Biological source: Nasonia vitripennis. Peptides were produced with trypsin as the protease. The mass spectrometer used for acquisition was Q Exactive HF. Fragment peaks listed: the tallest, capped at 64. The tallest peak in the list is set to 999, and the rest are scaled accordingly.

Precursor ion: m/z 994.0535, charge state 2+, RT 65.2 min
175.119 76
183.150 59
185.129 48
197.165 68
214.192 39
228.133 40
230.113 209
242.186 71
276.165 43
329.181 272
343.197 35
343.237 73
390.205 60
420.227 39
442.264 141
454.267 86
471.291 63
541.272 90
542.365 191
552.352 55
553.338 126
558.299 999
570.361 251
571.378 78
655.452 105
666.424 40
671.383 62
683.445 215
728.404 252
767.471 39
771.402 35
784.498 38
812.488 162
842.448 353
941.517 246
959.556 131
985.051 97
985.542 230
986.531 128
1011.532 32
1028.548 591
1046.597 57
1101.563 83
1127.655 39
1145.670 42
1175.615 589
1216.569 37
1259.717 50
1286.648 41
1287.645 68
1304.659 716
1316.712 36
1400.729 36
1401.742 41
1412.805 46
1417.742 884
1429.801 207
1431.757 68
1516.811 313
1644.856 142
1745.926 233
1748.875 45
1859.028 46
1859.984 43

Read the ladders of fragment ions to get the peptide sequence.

The precursor ion at m/z 994.0535 carries charge 2+, so its neutral mass is 1986.092 Da.

y ions: C-terminus first, starting mass water plus a proton (19.018):
y1 175.119: +156.101 = R
y2 276.165: +101.046 = T
y3 390.205: +114.040 = N
y5 558.299: +168.094 = a mass that would fit A + P
y6 671.383: +113.084 = L/I
y7 728.404: +57.021 = G
y8 842.448: +114.044 = N
y9 941.517: +99.069 = V
y10 1028.548: +87.031 = S
y11 1175.615: +147.067 = F
y12 1304.659: +129.044 = E
y13 1417.742: +113.083 = L/I
y14 1516.811: +99.069 = V
y15 1644.856: +128.045 = Q
Gap between the last y ion and the whole peptide (MH+): 342.24 = a gap of unknown composition

For the b series, read from the N-terminus and start from a proton (1.007):
b2 242.186: +241.179 = a mass that would fit K + L/I
b3 343.237: +101.051 = T
b4 471.291: +128.054 = Q
b5 570.361: +99.070 = V
b6 683.445: +113.084 = L/I
b7 812.488: +129.043 = E
b8 959.556: +147.068 = F
b9 1046.597: +87.041 = S
b ion 1316.712: +270.115 = a gap of unknown composition
b ion 1429.801: +113.089 = L/I

What the steps support is [241.179 Da]TQVLEFSVNGL[168.094 Da]NTR; they leave the rest open. Mass does not tell L from I, so L stands for either.

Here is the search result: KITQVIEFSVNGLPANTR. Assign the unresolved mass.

KI accounts for the 241.179 gap (calc. 241.179).
PA accounts for the 168.094 gap (calc. 168.090).
The whole peptide comes to 1986.090 Da, against 1986.092 measured.

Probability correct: 99%
Peak identities: 558.299 y5; 1417.742 y13; 1304.659 y12; 1028.548 y10; 1175.615 y11; 842.448 y8; 1516.811 y14; 329.181 internal-TQV; 728.404 y7; 570.361 b5; 941.517 y9; 1745.926 y16; 985.542 p-NH3++; 683.445 b6; 230.113 internal-TQ; 1429.801 b13; 542.365 a5; 812.488 b7; 1644.856 y15; 442.264 internal-ITQV; 959.556 b8; 553.338 b5-NH3; 655.452 a6; 985.051 p-H2O++; 541.272 y5-NH3; 454.267 b4-NH3; 175.119 y1; 343.237 b3; 242.186 b2; 471.291 b4; 671.383 y6; 390.205 y3; 1046.597 b9; 552.352 b5-H2O; 276.165 y2; 1286.648 y12-H2O; 228.133 internal-QV; 666.424 b6-NH3; 214.192 a2; 1127.655 b10-H2O; 784.498 a7; 1316.712 b12; 343.197 internal-ITQ